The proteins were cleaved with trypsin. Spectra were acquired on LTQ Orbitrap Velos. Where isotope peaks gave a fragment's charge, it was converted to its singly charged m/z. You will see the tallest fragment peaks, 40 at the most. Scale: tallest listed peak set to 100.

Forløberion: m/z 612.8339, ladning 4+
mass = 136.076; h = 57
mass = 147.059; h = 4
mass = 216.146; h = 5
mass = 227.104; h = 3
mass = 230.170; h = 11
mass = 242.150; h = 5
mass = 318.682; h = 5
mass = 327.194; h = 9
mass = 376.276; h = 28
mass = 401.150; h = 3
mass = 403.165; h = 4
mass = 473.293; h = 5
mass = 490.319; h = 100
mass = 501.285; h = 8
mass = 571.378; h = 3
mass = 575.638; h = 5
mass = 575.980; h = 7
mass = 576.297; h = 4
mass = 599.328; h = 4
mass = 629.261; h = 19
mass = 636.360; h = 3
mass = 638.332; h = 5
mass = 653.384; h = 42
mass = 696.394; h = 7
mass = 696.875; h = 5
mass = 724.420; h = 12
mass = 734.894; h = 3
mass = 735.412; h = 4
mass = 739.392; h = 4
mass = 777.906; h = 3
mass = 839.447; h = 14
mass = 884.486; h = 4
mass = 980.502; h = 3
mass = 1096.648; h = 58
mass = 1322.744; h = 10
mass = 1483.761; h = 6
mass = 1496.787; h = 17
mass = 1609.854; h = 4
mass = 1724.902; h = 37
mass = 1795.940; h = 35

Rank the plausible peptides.
LQFHNVK(+229.16)PEC(+71.04)LDAYNK(+229.16)
How sure: 0.99

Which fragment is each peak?
136.08 = immonium Y; 227.10 = internal-PE; 230.17 = cleaved tag; 242.15 = b2; 318.68 = y3-NH3²⁺; 327.19 = y3²⁺; 376.28 = y1; 401.15 = internal-PEC(+71.04); 403.17 = internal-C(+71.04)LD; 473.29 = y2-NH3; 490.32 = y2; 571.38 = internal-NVK(+229.16); 575.64 = b12³⁺; 629.26 = internal-PEC(+71.04)LD; 636.36 = y3-NH3; 653.38 = y3; 724.42 = y4; 739.39 = b6; 839.45 = y5; 1096.65 = b7; 1322.74 = b9; 1496.79 = b10; 1724.90 = b12; 1795.94 = b13

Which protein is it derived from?
Protein NipSnap homolog 2 (Nipsnap2, O55126), residues 71 to 86.

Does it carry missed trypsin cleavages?
The peptide contains none.